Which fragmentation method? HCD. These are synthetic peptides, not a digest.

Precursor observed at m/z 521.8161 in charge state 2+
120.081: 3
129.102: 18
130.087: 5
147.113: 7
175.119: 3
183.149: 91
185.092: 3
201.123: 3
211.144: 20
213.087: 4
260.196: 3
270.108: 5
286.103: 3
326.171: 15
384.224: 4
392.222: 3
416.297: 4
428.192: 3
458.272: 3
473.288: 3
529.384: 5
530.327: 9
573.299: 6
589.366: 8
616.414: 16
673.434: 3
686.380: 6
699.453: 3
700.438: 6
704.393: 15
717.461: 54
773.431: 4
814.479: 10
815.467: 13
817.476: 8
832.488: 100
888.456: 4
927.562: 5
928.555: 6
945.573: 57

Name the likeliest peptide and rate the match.
PLDTSLRLK (confident)

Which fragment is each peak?
m/z 129.102: y1-H2O+
m/z 130.087: y1-NH3+
m/z 147.113: y1+
m/z 183.149: a2+
m/z 201.123: int. SL
m/z 211.144: b2+
m/z 260.196: y2+
m/z 326.171: b3+
m/z 392.222: b7++
m/z 416.297: y3+
m/z 458.272: int. TSLR
m/z 473.288: y8++
m/z 529.384: y4+
m/z 616.414: y5+
m/z 699.453: y6-H2O+
m/z 700.438: y6-NH3+
m/z 717.461: y6+
m/z 814.479: y7-H2O+
m/z 815.467: y7-NH3+
m/z 832.488: y7+
m/z 927.562: y8-H2O+
m/z 945.573: y8+

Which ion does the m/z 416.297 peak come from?
m/z 416.297 is identified as y3+, representing the last 3 residues (RLK), charge 1+.

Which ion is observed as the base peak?
m/z 832.488 corresponds to y7+, i.e. the last 7 residues (DTSLRLK), charge 1+.

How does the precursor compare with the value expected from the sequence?
The mass error is -0.6 ppm, as the calculated m/z is 521.8164.